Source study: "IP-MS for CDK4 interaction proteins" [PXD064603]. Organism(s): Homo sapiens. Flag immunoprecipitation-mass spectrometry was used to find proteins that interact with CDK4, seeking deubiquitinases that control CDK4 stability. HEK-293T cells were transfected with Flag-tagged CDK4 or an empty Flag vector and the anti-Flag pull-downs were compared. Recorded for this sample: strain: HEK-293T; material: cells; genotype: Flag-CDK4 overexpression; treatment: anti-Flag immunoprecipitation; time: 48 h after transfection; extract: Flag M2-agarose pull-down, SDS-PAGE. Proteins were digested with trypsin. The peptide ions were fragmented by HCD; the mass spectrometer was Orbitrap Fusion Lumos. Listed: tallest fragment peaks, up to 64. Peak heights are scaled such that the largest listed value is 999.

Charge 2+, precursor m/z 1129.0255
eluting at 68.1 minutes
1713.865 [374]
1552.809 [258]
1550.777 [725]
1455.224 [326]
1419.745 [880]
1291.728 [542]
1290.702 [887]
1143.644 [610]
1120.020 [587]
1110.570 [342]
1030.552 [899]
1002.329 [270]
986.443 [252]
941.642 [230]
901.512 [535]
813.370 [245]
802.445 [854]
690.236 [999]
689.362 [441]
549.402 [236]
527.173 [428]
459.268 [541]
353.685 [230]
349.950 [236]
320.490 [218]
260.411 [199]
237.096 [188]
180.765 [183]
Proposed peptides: {"QGDENYMEFLEVLTEGLNR": "99%"}
Mass error: -0.2 ppm
Share of listed intensity explained: 69%
Bonds covered: 10 of 18
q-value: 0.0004
Neutral mass: 2256.036 Da
Annotated peaks: {"b6-NH3": 690.236, "y9": 1030.552, "y11": 1290.702, "y12": 1419.745, "y7": 802.445, "y13": 1550.777, "y10": 1143.644, "precursor-H2O 2+": 1120.020, "y4": 459.268, "y8": 901.512, "y6": 689.362, "b5-NH3": 527.173, "y14": 1713.865}